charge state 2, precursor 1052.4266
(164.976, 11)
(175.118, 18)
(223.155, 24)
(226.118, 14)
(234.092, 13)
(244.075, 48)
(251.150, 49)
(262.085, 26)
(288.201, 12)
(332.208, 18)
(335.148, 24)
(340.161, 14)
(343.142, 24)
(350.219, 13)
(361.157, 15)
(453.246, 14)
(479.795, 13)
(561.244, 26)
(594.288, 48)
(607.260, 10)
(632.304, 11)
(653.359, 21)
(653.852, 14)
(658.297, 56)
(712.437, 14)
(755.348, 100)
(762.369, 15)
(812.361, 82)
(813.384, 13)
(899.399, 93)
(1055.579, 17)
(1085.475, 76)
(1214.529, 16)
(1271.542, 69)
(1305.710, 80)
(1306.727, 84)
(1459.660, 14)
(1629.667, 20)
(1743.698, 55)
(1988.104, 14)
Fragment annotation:
mz,ion
175.118,y_1
234.092,a_2
244.075,b_2-H2O
262.085,b_2
335.148,y_2
343.142,b_3-H2O
361.157,b_3
561.244,y_4
658.297,y_5
755.348,y_6
812.361,y_7
899.399,y_8
1085.475,y_9
1214.529,y_10
1271.542,y_11
1629.667,y_14
1743.698,y_15
Proposed peptide: C(+57.02)TVNNDEGEWSGPPPEC(+57.02)R
Conf.: confident
Not ruled out: -
Formula: C85H126N26O33S2; Precursor error: -1.7 ppm; Explained intensity: 59%; Bond coverage: 13 of 17; Organism: Homo sapiens; Measured neutral mass: 2102.839 Da; Stretches of unproven order: C1-T2, N5-E7, P15-E16

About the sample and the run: Origin (species): Homo sapiens. Sample details: clinical group: rheumatoid arthritis; material: CD14+ monocytes; treatment: tocilizumab; time: 4 months; method: LC-MS/MS Q Exactive. Fragment ions were generated by HCD.